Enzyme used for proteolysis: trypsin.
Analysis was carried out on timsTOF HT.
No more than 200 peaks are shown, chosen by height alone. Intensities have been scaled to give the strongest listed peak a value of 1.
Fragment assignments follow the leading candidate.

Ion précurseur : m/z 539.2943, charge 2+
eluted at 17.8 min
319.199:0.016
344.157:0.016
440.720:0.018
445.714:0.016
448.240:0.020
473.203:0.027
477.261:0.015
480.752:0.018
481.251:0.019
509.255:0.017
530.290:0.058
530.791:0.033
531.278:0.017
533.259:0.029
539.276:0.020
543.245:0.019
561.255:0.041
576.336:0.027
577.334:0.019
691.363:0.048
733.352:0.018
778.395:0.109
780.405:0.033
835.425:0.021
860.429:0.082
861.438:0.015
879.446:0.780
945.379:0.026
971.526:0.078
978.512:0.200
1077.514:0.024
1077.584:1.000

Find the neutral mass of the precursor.
The calculation (m/z − 1.00728) × 2 returns 1076.574 Da.

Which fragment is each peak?
319.199 (y3 +TAK); 448.240 (y4 +E); 576.336 (y5 +K); 691.363 (y6 +D); 778.395 (y7 +S); 879.446 (y8 +T); 978.512 (y9 +V); 860.429 (b8); 480.752 (y9-H2O(2+)); 481.251 (y9-NH3(2+)); 530.290 (parent-H2O(2+)); 1077.584 (parent); 530.791 (parent-H2O(2+) M+1); 861.438 (b8 M+1)

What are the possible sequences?
VVTSDKETAK (99%)

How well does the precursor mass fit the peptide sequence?
m/z (calc) = 539.2930; error = +2.5 ppm.

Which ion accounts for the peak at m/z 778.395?
m/z: 778.395 | Ion: y7 | Description: the last 7 residues (SDKETAK), charge 1+

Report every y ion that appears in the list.
y3, y4, y5, y6, y7, y8 and y9.